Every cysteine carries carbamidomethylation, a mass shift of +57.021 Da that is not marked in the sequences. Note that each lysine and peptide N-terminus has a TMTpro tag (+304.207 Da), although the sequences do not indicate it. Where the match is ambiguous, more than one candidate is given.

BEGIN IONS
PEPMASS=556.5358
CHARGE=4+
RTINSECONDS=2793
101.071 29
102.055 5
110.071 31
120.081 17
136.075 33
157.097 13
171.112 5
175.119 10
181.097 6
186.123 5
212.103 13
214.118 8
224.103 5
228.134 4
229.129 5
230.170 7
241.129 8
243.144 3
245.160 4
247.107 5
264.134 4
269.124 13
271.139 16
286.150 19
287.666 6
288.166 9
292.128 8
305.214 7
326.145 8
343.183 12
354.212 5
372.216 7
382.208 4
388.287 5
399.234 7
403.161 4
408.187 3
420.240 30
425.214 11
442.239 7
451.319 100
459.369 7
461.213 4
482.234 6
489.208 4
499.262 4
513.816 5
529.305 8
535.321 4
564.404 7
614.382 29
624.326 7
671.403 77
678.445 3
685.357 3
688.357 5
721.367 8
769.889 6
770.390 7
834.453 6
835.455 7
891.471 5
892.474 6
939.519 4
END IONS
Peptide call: DHQYQFLEDAVRNQR, strong
Modifications: only the fixed ones; Matched intensity: 34%; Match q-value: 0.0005; Source protein: Transcription intermediary factor 1-beta (TRIM28, Q13263); Order taken from the database: H2-Q3, F6-D9, A10-Q14
Interpreted peaks: 175.119 y(1) +R; 372.216 y(6)++; 624.326 y(10)++; 688.357 y(11)++ +Q; 769.889 y(12)++ +Y; 420.240 b(1) +D; 685.357 b(3) +HQ; 343.183 b(3)++; 286.150 y(2)-NH3; 529.305 a(2); 442.239 int. DAVR; 101.071 imm Q; 102.055 imm E; 110.071 imm H; 120.081 imm F; 136.075 imm Y; 305.214 tag ion; 770.390 y(12)++ M+1

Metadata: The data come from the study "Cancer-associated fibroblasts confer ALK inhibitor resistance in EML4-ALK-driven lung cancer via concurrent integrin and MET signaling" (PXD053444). The biological material was derived from Homo sapiens. Conditions of this sample: run type: fraction series; extract: whole proteome (no phospho-enrichment); tmt channels: vehicle (DMSO) or ALK inhibitor (AL1), monoculture or coculture with fibroblasts, 4 replicates each; fraction: 11. The digesting enzyme was trypsin. MS instrument: Q Exactive | fragmentation: HCD.